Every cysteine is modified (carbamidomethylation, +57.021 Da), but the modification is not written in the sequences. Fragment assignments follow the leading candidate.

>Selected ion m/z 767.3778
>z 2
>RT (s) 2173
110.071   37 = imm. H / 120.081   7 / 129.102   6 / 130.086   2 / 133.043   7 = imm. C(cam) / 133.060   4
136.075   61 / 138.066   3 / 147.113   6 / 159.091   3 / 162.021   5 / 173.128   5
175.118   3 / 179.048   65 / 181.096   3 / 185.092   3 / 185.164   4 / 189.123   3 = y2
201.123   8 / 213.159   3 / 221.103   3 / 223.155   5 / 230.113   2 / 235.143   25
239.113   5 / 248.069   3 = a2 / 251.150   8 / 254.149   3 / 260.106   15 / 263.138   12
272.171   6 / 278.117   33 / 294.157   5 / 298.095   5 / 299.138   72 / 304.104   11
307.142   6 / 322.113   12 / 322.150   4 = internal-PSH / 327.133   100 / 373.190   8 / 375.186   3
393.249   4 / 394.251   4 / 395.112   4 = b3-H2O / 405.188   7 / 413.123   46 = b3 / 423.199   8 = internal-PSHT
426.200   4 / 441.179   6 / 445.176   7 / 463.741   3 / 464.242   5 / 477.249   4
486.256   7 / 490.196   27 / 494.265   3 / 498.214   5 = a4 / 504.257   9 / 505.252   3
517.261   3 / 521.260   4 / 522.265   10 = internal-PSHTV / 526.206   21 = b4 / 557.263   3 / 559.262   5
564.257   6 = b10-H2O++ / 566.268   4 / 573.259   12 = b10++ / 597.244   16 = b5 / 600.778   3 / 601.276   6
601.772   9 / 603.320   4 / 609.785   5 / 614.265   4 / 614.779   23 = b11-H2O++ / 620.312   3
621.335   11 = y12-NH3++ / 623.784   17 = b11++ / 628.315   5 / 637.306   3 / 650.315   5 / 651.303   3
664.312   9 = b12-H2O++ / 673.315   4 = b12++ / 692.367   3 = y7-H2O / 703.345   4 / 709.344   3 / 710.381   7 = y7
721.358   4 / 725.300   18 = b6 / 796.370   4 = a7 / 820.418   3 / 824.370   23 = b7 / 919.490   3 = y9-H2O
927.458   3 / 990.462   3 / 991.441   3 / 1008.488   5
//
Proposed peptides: {"DCHLAQVPSHTVVA": 0.99}
Modified residues: only the fixed ones
Elemental formula: C65H104N20O21S
Monoisotopic mass: 1532.7406 Da
Mass error: +0.3 ppm
Bonds covered: 8 of 13
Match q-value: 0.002
Cleavage: one end was not made by the enzyme
Order not shown by the fragments: D1-H3, P8-H10, V13-A14

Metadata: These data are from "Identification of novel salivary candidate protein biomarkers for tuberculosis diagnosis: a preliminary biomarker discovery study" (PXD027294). The sample comes from Homo sapiens. Salivary proteins methanol/chloroform precipitated, FASP trypsin digestion, C18 desalting; nanoLC C18 (60 min 6-40% acetonitrile gradient) on Q Exactive Orbitrap, top-10 data-dependent acquisition, positive mode. Protease for the digest: trypsin. Which instrument and fragmentation? Q Exactive and HCD.